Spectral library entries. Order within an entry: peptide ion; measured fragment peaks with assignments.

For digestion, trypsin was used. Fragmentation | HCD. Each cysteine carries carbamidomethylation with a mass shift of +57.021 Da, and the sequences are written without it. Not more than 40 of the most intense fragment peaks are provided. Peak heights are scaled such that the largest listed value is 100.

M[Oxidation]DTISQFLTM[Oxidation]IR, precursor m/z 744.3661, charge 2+
175.119 : 16 "y1"
181.061 : 5
187.144 : 10
199.071 : 22 "b2-CH4SO"
216.097 : 6 "int SQ"
217.064 : 7
245.059 : 11 "b2-H2O"
263.069 : 90 "b2"
282.109 : 7
288.202 : 10 "y2"
300.119 : 12 "b3-CH4SO"
302.079 : 7
320.091 : 5
346.106 : 55 "b3-H2O"
364.117 : 51 "b3"
405.182 : 5
429.247 : 5
431.195 : 11
435.239 : 7 "y3"
449.205 : 6
459.191 : 11 "b4-H2O"
472.289 : 12 "y4-CH4SO"
536.285 : 21 "y4"
585.373 : 15 "y5-CH4SO"
649.369 : 23 "y5"
732.440 : 29 "y6-CH4SO"
762.454 : 5
796.438 : 34 "y6"
843.474 : 6
860.498 : 25 "y7-CH4SO"
907.481 : 6
924.494 : 21 "y7"
930.504 : 8
947.529 : 100 "y8-CH4SO"
994.510 : 9 "y8-NH3"
1011.527 : 75 "y8"
1060.613 : 29 "y9-CH4SO"
1124.614 : 23 "y9"
1161.663 : 12 "y10-CH4SO"
1225.672 : 8
Assignment confidence: 99%

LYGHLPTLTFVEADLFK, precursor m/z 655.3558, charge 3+
147.112 : 23 "y1"
195.087 : 12 "int GH"
201.124 : 14 "int VE-CO"
219.149 : 22 "int FV-CO"
221.128 : 38 "int TF-CO"
229.117 : 21 "int VE"
233.165 : 15
247.144 : 10 "int FV"
249.123 : 12 "int TF"
249.159 : 18 "a2"
251.121 : 18
294.181 : 48 "y2"
298.103 : 11 "int EAD-H2O"
300.155 : 16 "int VEA"
308.172 : 24 "int GHL"
316.114 : 18 "int EAD"
358.151 : 12 "int YGH"
407.264 : 26 "y3"
415.183 : 13 "int VEAD"
429.199 : 11 "int EADL"
443.239 : 16 "a4"
471.234 : 46 "b4"
489.775 : 11 "b9-H2O++"
522.292 : 17 "y4"
556.324 : 29 "a5"
584.318 : 76 "b5"
593.328 : 45 "y5"
629.337 : 10
704.363 : 12 "y6-H2O"
722.370 : 100 "y6"
764.405 : 20 "b7-H2O"
782.419 : 36 "b7"
821.440 : 92 "y7"
865.455 : 18
895.501 : 21 "b8"
968.507 : 44 "y8"
978.540 : 40 "b9-H2O"
996.551 : 16 "b9"
1069.557 : 18 "y9"
1070.558 : 18 "y9 M+1"
Assignment confidence: 99%

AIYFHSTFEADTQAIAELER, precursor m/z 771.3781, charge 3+
157.134 : 36 "a2"
175.119 : 26 "y1"
185.129 : 9 "b2"
217.082 : 7 "int DT"
226.118 : 20
230.113 : 7 "int TQ"
233.165 : 9
259.180 : 19
287.175 : 18
327.130 : 7
337.124 : 45
348.192 : 14 "b3"
417.247 : 25 "y3"
456.253 : 6 "y8-H2O++"
486.294 : 31
546.288 : 28 "y4"
572.295 : 43
617.326 : 93 "y5"
632.324 : 8 "b5"
673.271 : 6
692.328 : 6
730.410 : 74 "y6"
801.445 : 100 "y7"
820.415 : 7
821.394 : 9
929.515 : 27 "y8"
940.527 : 6
949.445 : 6 "b8-H2O"
967.467 : 9 "b8"
983.413 : 7
1068.531 : 6
1096.506 : 19 "b9"
1098.483 : 17
1125.598 : 6
1143.556 : 28
1144.581 : 21
1167.549 : 17 "b10"
1238.677 : 7
1282.571 : 19 "b11"
2025.831 : 6
Assignment confidence: 99%

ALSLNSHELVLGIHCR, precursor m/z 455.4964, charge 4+
157.134 : 100 "a2"
159.112 : 8
173.128 : 63 "int LS-CO"
175.119 : 20 "y1"
185.129 : 26 "b2"
197.128 : 20
201.123 : 13 "int LS"
215.139 : 18
219.079 : 9
236.608 : 26 "y3++"
247.074 : 13
321.659 : 17 "y5++"
335.149 : 28 "y2"
378.203 : 17 "y6++"
389.251 : 12
433.262 : 9
468.183 : 14 "int NSHE"
472.208 : 62 "y3"
517.310 : 13
545.621 : 10 "y14+++"
545.955 : 12 "y14+++ M+1"
581.268 : 14
585.292 : 16 "y4"
642.313 : 100 "y5"
660.846 : 9 "y11++"
664.376 : 39
668.299 : 27
717.872 : 10 "y12++"
718.364 : 14
752.431 : 21
755.396 : 68 "y6"
779.402 : 49
781.384 : 40
854.459 : 21 "y7"
855.476 : 12
865.519 : 14
866.511 : 9
880.454 : 21
967.555 : 19 "y8"
1096.586 : 24 "y9"
Assignment confidence: 99%

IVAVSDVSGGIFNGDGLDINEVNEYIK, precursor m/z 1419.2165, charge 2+
171.113 : 20 "int VA"
185.165 : 27 "a2"
213.160 : 58 "b2"
244.092 : 14 "int NE"
260.196 : 15 "y2"
284.197 : 100 "b3"
302.135 : 24 "int VSD"
355.270 : 21 "a4"
373.170 : 31 "int AVSD"
383.265 : 26 "b4"
407.156 : 20 "int NEY"
423.260 : 27 "y3"
472.245 : 34
486.250 : 16
552.300 : 18 "y4"
567.313 : 21 "b6-H2O"
585.324 : 72 "b6"
616.293 : 20
666.345 : 84 "y5"
684.392 : 23 "b7"
765.412 : 39 "y6"
786.398 : 23
885.471 : 30 "b10"
894.460 : 30 "y7"
1008.499 : 66 "y8"
1121.585 : 54 "y9"
1236.613 : 45 "y10"
1406.712 : 71 "y12"
1521.742 : 17 "y13"
1578.768 : 53 "y14"
1692.803 : 43 "y15"
1839.875 : 67 "y16"
1841.859 : 32
2010.006 : 18
2010.982 : 18
2067.017 : 29 "y19"
2068.013 : 41 "y19 M+1"
2154.040 : 38 "y20"
2155.041 : 69 "b22-NH3"
2456.158 : 13
Assignment confidence: 99%

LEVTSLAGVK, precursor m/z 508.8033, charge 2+
145.097 : 16
147.113 : 17 "y1"
157.133 : 8 "int LA-CO"
173.092 : 19
175.119 : 8
183.113 : 7 "int VT-H2O"
183.149 : 17
185.128 : 4 "int LA"
197.128 : 10
201.123 : 14 "int VT"
211.143 : 11
215.139 : 100 "a2"
243.133 : 88 "b2"
243.158 : 3
244.163 : 4 "y5++"
284.161 : 4
286.176 : 7 "y3-NH3"
303.202 : 24 "y3"
365.182 : 6
374.239 : 23 "y4"
412.219 : 4
487.325 : 12 "y5"
511.287 : 9
529.355 : 16
530.351 : 10
548.283 : 6
574.355 : 29 "y6"
658.391 : 24
675.402 : 72 "y7"
707.343 : 8
729.425 : 39
756.467 : 8 "y8-H2O"
757.454 : 4
774.470 : 98 "y8"
806.408 : 12
842.513 : 16
843.510 : 18
885.513 : 8
903.515 : 28 "y9"
919.490 : 9
Assignment confidence: 99%